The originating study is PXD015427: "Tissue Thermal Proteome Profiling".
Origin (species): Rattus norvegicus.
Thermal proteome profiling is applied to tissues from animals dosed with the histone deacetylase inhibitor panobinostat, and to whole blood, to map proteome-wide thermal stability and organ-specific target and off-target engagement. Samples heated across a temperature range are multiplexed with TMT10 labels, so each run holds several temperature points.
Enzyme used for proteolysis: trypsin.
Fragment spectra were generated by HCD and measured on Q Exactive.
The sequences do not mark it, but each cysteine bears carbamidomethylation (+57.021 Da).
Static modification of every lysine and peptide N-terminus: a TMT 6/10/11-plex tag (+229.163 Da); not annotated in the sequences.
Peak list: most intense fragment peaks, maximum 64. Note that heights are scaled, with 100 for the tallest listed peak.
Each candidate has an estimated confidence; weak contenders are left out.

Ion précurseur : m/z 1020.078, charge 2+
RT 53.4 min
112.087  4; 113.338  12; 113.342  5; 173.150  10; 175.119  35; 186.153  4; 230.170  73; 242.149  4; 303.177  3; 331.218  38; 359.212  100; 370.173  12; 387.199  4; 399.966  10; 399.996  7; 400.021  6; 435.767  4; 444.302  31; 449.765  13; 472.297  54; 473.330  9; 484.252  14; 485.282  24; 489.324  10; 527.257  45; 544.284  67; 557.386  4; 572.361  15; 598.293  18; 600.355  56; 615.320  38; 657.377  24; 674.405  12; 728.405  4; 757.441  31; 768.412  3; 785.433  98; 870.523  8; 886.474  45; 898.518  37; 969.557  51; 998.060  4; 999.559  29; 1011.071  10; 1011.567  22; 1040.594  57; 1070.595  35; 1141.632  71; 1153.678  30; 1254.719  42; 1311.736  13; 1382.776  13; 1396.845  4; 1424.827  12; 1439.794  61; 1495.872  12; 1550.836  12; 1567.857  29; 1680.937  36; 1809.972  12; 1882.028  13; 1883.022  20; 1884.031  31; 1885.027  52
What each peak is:
175.119	y1
303.177	y2
544.284	y5
615.320	y6
728.405	y7
886.474	y9
999.559	y10
1070.595	y11
1141.632	y12
1382.776	y14
1439.794	y15
1567.857	y16
1680.937	y17
359.212	b1
472.297	b2
600.355	b3
657.377	b4
785.433	b5
898.518	b6
969.557	b7
1040.594	b8
1153.678	b9
1254.719	b10
1311.736	b11
1424.827	b12
1495.872	b13
527.257	y5-NH3
598.293	y6-NH3
1550.836	y16-NH3
768.412	b5-NH3
331.218	a1
444.302	a2
572.361	a3
757.441	a5
870.523	a6
1396.845	a12
1011.071	prec-H2O 2+
1011.567	prec-NH3 2+
242.149	int. LQ
370.173	int. PGSQ
112.087	R-NH3 immonium
230.170	cleaved tag
Top hit: ELQGQIAAITGIAPGSQR (99%)
PTMs: only the fixed ones
Backbone bonds with an ion: 15 of 17
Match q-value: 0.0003
Stretches of unproven order: P14-S16